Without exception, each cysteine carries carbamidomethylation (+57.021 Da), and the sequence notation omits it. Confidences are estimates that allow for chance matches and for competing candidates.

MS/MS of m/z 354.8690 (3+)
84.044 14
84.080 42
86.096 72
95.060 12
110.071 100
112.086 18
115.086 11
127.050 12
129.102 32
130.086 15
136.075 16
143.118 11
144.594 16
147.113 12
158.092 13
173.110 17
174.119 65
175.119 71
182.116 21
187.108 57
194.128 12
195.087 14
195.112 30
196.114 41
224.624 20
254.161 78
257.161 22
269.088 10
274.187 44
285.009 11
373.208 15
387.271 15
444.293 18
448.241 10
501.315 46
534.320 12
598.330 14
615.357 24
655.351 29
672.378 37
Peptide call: RPHGNGGIVR
Chance of being right: 0.99
Modifications: none
Theoretical neutral mass: 1061.5843 Da
Error: +0.9 ppm
Cleavages seen: 8 of 9
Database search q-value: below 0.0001
Observed mass: 1061.585 Da
Order not shown by the fragments: R1-P2
What each peak is: y1 = 175.119 | y2 = 274.187 | y3 = 387.271 | y4 = 444.293 | y5 = 501.315 | y6 = 615.357 | y7 = 672.378 | b2 = 254.161 | b3++ = 196.114 | b4 = 448.241 | b4++ = 224.624 | y1-NH3 = 158.092 | y2-NH3 = 257.161 | y6-NH3 = 598.330 | y7-NH3 = 655.351 | b3-H2O = 373.208 | b3-H2O++ = 187.108 | HG internal = 195.087 | imm L/I = 86.096 | imm H = 110.071 | imm R-NH3 = 112.086

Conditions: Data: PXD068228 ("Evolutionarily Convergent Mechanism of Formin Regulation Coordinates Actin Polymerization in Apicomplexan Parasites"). The biological material was derived from Toxoplasma gondii ME49. Bead-bound proteins boiled in reducing buffer, partly separated on 12% Bis-Tris gel, Coomassie-stained, excised, reduced, alkylated, trypsin-digested in gel; 2 h C18 nanoLC on Orbitrap Eclipse, data-dependent HCD MS2. The enzyme used for digestion was trypsin. Instrument used: Orbitrap Eclipse.